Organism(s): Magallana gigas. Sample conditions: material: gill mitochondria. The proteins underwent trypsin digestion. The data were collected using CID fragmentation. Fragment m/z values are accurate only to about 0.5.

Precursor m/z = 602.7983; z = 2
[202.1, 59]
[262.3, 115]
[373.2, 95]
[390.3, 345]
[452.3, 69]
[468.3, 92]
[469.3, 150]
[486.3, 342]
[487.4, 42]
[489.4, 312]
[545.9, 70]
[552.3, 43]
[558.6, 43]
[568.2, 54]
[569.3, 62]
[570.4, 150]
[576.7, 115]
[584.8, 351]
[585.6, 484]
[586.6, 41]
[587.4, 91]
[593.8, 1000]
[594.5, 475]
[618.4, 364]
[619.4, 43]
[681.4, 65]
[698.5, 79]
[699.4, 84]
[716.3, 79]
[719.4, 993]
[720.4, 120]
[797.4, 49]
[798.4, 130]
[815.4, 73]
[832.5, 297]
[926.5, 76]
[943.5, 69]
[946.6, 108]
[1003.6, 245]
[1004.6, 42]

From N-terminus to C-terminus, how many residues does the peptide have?
The peptide has 11 residues.

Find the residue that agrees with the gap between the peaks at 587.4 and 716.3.
The residue matching the gap of 128.9 is glutamate (E), residue mass 129.0.

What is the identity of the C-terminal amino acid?
Arginine [R].

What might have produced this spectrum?
NSGNLTEVQSR (0.99)

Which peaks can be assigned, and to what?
{"202.1": "b2", "262.3": "y2", "373.2": "b4", "390.3": "y3", "468.3": "b5-H2O", "469.3": "b5-NH3", "486.3": "b5", "487.4": "b5 iso1", "489.4": "y4", "545.9": "y10++", "569.3": "b6-H2O", "570.4": "b6-NH3", "587.4": "b6", "593.8": "precursor-H2O++", "618.4": "y5", "619.4": "y5 iso1", "698.5": "b7-H2O", "699.4": "b7-NH3", "716.3": "b7", "719.4": "y6", "720.4": "y6 iso1", "797.4": "b8-H2O", "798.4": "b8-NH3", "832.5": "y7", "926.5": "b9-NH3", "943.5": "b9", "946.6": "y8", "1003.6": "y9", "1004.6": "y9 iso1"}

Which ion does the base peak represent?
The ion at m/z 593.8 is precursor-H2O++, corresponding to the whole peptide after loss of water.